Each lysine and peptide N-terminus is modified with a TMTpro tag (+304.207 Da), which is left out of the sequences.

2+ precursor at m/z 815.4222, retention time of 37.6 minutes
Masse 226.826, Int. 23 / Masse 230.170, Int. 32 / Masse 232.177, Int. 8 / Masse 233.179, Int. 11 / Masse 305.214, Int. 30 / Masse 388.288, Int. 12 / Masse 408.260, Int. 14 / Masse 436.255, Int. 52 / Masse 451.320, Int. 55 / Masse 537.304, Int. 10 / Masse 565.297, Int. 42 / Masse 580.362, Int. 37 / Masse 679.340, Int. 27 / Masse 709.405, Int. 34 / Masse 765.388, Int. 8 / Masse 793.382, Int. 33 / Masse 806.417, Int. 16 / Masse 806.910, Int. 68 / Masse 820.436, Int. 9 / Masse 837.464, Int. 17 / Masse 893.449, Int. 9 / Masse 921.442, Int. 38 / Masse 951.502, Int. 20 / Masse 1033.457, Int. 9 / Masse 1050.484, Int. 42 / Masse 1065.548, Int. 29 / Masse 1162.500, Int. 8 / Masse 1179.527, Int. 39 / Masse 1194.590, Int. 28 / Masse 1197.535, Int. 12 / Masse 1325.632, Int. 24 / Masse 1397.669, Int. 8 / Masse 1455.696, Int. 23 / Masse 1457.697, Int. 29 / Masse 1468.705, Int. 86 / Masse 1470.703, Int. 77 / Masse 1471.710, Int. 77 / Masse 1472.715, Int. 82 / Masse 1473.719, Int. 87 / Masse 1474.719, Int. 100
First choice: MENNQEEK 0.99
PTMs: only the fixed ones
Molecular formula: C55[13C]14H114N14[15N]4O24S
Calculated monoisotopic mass: 1628.8325 Da
Precursor mass error: -1.6 ppm
Bonds covered: 7 of 7
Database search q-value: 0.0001
Taxon: Bdellovibrio bacteriovorus
Stretches of unproven order: none
Assigned peaks:
m/z 305.214: whole tag
m/z 408.260: a_1+
m/z 436.255: b_1+
m/z 451.320: y_1+
m/z 537.304: a_2+
m/z 565.297: b_2+
m/z 580.362: y_2+
m/z 679.340: b_3+
m/z 709.405: y_3+
m/z 765.388: a_4+
m/z 793.382: b_4+
m/z 806.417: p-H2O++
m/z 806.910: p-NH3++
m/z 820.436: y_4-NH3+
m/z 837.464: y_4+
m/z 893.449: a_5+
m/z 921.442: b_5+
m/z 951.502: y_5+
m/z 1033.457: b_6-NH3+
m/z 1050.484: b_6+
m/z 1065.548: y_6+
m/z 1162.500: b_7-NH3+
m/z 1179.527: b_7+
m/z 1194.590: y_7+

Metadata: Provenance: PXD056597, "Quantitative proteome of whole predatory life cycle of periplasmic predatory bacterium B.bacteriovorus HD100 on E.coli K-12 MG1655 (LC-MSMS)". Taxonomy: Bdellovibrio bacteriovorus HD100. Recorded for this sample: strain: HD100 and K-12 MG1655; material: cell pellet; genotype: wild type; medium: Ca/HEPES buffer. The protease used was trypsin. The spectra were recorded on Orbitrap Fusion Lumos.